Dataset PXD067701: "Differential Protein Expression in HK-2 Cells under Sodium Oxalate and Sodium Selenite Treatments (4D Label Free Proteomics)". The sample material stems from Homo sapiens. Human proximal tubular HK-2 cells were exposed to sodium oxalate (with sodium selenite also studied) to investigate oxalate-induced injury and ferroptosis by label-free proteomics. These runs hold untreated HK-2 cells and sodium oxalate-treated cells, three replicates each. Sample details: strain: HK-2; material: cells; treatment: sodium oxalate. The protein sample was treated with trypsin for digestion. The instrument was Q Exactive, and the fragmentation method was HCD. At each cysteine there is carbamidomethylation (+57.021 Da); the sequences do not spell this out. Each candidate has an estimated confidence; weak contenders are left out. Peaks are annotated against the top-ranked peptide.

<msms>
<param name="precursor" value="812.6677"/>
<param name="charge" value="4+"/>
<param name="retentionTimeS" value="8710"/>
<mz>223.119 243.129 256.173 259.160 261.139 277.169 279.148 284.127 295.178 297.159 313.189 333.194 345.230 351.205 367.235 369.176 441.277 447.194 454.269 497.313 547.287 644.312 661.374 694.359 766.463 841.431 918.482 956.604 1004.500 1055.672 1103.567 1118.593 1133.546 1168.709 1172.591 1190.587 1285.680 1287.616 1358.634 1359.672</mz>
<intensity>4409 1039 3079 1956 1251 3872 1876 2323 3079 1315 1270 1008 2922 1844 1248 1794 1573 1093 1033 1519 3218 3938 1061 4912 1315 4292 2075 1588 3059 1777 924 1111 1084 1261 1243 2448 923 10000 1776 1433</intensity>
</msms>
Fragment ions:
* 345.230 = y3
* 547.287 = y5
* 694.359 = y6
* 841.431 = y7
* 1004.500 = y8
* 1133.546 = y9
* 1287.616 = y11
* 644.312 = y11++
* 1358.634 = y12
* 256.173 = b3
* 497.313 = b6
* 1103.567 = b12
* 1190.587 = b13
* 766.463 = b9-H2O
* 1172.591 = b13-H2O
* 1285.680 = b14-H2O
* 284.127 = internal PGE
* 313.189 = internal ALGA
* 447.194 = internal PGEY
Interpretation: ALALGASTVMMGSLLAATTEAPGEYFFSDGIR
Confidence: high, 90%
Next best: none found
Modified residues: none; Error: +14.6 ppm; Explained intensity: 58%; Bonds covered: 12 of 31; Protein match: Inosine-5'-monophosphate dehydrogenase 2 (IMPDH2, P12268); Taxon: Homo sapiens; Measured neutral mass: 3246.642 Da; Order taken from the database: A1-A3, L4-A6, S7-G12, L14-E20, P22-G23, S28-D29, G30-R32